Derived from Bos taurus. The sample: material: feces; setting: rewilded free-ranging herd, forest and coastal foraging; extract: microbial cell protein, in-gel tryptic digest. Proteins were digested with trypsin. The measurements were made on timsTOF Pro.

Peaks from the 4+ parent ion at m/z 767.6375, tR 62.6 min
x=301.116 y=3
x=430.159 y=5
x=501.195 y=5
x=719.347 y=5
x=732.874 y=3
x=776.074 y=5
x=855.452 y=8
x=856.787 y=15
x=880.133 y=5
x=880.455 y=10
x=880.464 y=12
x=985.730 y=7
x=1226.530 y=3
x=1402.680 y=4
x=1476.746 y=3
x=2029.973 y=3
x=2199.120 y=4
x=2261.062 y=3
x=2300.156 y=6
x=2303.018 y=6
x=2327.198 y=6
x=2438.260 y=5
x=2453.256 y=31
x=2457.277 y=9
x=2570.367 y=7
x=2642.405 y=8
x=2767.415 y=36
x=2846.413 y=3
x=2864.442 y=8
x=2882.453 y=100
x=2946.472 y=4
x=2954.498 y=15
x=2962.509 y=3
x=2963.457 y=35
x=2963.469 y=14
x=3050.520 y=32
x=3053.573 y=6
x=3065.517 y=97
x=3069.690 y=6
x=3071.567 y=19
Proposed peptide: NADEAIQFINEREKPLAFYVFSHNSK - 60%; something else - 40%
What each peak is:
301.116  b3
430.159  b4
501.195  b5
719.347  y6
776.074  y19+++
880.133  y22+++
880.464  y22+++ isotope
2767.415  y23
2864.442  y24-H2O
2882.453  y24